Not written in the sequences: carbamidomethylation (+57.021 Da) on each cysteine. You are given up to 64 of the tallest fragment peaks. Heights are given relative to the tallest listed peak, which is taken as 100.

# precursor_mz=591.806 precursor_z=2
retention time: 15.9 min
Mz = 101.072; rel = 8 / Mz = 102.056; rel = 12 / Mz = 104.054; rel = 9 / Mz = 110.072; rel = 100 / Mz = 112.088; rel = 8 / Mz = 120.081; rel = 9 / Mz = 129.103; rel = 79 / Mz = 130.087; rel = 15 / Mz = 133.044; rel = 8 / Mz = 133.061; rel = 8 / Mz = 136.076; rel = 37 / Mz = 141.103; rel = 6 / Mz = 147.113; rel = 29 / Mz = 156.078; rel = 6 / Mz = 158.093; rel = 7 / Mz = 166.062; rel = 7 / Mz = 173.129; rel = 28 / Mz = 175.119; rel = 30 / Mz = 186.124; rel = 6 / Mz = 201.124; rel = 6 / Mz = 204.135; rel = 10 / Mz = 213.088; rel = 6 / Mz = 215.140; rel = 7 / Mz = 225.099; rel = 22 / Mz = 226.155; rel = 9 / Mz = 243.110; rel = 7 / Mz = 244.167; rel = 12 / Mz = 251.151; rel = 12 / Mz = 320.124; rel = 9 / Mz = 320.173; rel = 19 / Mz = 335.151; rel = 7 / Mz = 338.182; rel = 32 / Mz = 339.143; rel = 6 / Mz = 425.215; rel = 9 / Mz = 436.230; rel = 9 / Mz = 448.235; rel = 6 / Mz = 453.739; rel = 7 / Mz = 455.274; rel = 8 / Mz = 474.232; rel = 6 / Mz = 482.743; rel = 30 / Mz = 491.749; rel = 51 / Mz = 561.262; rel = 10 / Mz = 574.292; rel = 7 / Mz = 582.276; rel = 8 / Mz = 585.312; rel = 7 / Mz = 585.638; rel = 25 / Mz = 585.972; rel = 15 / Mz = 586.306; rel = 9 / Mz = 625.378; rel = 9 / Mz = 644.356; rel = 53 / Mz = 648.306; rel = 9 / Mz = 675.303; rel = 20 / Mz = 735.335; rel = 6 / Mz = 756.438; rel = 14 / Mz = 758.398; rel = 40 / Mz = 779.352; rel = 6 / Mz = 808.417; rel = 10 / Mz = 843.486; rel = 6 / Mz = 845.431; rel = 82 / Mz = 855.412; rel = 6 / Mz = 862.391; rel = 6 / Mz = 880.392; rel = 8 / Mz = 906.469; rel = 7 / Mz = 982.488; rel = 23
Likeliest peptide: SIHSNPVLCR (confident)
Formula: C49H83N17O15S
Calculated mass: 1181.5975 Da
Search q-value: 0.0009
From protein: Rap1 GTPase-GDP dissociation stimulator 1-like isoform X1 (LOC116288099, A0A6P8HDP8)
Residues whose order the peaks leave open: S1-I2, P6-V7
Identified fragments: y1 at 175.119 | y2 at 335.151 | y3 at 448.235 | y5 at 644.356 | y6 at 758.398 | y7 at 845.431 | y8 at 982.488 | y8++ at 491.749 | b2 at 201.124 | b3 at 338.182 | b4 at 425.215 | y1-NH3 at 158.093 | y8-H2O++ at 482.743 | b3-H2O at 320.173 | a2 at 173.129 | internal HS at 225.099 | internal IH at 251.151 | internal HSN at 339.143 | imm(H) at 110.072 | imm(R-NH3) at 112.088 | imm(C(cam)) at 133.044

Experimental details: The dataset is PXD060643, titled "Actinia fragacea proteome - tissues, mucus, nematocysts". The analysed material came from Actinia fragacea. Peptides were generated by digestion with trypsin. Spectra from Q Exactive HF, fragmentation method HCD.